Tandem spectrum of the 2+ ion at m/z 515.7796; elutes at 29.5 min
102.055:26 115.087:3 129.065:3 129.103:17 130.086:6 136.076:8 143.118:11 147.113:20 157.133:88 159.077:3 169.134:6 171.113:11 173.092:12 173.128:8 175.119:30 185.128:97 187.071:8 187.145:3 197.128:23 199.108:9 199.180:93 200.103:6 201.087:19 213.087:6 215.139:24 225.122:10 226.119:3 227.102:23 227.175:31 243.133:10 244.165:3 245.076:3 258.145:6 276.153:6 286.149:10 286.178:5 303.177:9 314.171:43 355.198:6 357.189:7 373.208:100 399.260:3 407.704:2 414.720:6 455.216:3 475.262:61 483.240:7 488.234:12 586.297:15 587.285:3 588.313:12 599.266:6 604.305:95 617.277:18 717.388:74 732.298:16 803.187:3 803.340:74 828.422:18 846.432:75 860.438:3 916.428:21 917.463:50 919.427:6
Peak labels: 102.055 = immonium E, 157.133 = a2, 173.092 = int. TA, 175.119 = y1, 185.128 = b2, 200.103 = int. AQ, 201.087 = int. AE, 215.139 = int. EI-CO, 225.122 = int. EI-H2O, 243.133 = int. EI, 286.149 = y2-NH3, 286.178 = a3, 303.177 = y2, 314.171 = b3, 357.189 = y3-NH3, 475.262 = y4, 586.297 = y5-H2O, 604.305 = y5, 717.388 = y6, 828.422 = y7-H2O, 846.432 = y7, 917.463 = y8
Top candidate: LAEIETAQR 99%
Calculated mass: 1029.5455 Da; Error: -0.8 ppm; Share of listed intensity explained: 56%; Bonds covered: 7 of 8; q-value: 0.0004

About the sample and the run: Taxon: Drosophila melanogaster. The protease used was trypsin. The instrument was Q Exactive, and the fragmentation method was HCD.